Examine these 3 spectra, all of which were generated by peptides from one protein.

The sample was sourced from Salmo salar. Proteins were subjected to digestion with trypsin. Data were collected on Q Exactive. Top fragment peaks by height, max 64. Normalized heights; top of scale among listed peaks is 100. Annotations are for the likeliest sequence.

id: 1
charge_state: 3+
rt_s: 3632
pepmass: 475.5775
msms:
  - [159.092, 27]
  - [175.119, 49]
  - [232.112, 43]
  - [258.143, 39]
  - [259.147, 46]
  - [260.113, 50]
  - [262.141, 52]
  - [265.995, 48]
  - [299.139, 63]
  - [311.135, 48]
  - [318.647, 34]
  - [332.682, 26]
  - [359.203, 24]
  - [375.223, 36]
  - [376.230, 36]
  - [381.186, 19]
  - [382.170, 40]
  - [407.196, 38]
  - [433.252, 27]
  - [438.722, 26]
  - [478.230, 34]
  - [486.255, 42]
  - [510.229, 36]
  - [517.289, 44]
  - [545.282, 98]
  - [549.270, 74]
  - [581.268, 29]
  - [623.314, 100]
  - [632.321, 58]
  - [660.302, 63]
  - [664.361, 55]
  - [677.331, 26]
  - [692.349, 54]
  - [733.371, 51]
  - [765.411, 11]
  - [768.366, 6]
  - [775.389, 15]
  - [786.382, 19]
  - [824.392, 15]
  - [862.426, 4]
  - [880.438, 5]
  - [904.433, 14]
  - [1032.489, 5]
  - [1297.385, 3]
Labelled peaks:
262.141	y2 +DK
375.223	y3 +L
632.321	y5 +EQ
733.371	y6 +T
880.438	y7 +F
359.203	b3 +TRT
545.282	b4 +W
692.349	b5 +F
486.255	y4-NH3
862.426	y7-H2O
775.389	b6-H2O
904.433	b7-H2O
1032.489	b8-H2O
517.289	a4
159.092	imm. W
Interpretation: TRTWFTEQLDK
Probability correct: 99%
Next best: n/a

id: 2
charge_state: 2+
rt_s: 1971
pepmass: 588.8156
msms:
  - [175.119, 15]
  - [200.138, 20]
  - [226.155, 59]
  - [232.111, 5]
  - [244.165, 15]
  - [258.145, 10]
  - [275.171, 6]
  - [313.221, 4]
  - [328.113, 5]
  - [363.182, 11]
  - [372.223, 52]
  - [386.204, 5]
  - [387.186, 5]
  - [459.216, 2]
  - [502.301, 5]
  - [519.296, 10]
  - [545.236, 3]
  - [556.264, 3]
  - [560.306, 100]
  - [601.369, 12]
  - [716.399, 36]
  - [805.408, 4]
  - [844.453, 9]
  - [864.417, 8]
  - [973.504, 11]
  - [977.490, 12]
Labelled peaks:
275.171	y2 +KQ
372.223	y3 +P
519.296	y4 +F
864.417	y7 +DET
977.490	y8 +I
200.138	b2 +AK
313.221	b3 +I
805.408	b7
258.145	y2-NH3
Interpretation: AKIDETFPKQ
Probability correct: 99%
Next best: n/a

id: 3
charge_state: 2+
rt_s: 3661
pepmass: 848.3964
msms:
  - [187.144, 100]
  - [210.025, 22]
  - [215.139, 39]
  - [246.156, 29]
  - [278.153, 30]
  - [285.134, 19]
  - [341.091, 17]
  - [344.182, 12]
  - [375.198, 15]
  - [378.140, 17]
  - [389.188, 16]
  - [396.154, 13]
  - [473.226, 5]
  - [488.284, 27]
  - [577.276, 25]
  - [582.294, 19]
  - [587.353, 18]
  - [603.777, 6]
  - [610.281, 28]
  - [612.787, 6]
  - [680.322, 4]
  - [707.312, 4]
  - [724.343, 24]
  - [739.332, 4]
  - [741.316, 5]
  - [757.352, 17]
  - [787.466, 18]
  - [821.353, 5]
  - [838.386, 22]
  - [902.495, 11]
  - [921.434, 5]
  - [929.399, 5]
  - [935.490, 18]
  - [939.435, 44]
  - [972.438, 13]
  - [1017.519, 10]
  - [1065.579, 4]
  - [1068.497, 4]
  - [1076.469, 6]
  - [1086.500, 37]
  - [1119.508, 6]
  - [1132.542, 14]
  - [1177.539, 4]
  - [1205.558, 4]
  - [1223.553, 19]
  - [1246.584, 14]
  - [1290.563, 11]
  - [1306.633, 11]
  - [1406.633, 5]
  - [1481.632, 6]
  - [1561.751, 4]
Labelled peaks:
278.153	y2 +MK
577.276	y5 +GNQ
724.343	y6 +F
838.386	y7 +N
939.435	y8 +T
1086.500	y9 +F
1223.553	y10 +H
1481.632	y12 +EE
741.316	y12^2
215.139	b2 +TI
344.182	b3 +E
473.226	b4 +E
610.281	b5 +H
757.352	b6 +F
972.438	b8 +TN
1119.508	b9 +F
1290.563	b11 +GN
389.188	y3-NH3
707.312	y6-NH3
821.353	y7-NH3
921.434	y8-H2O
1068.497	y9-H2O
1205.558	y10-H2O
603.777	y10-NH3^2
739.332	b6-H2O
187.144	a2
285.134	internal-HF
378.140	internal-EEH-H2O
396.154	internal-EEH
Interpretation: TIEEHFTNFGNQMK
Probability correct: 99%
Next best: n/a

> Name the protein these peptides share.
Apolipoprotein C-I (apoc1, A0A1S3N6L4).

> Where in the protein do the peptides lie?
TIEEHFTNFGNQMK (26-39), TRTWFTEQLDK (65-75), AKIDETFPKQ (78-87).

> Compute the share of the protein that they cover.
A total of 35 of 87 residues (40%).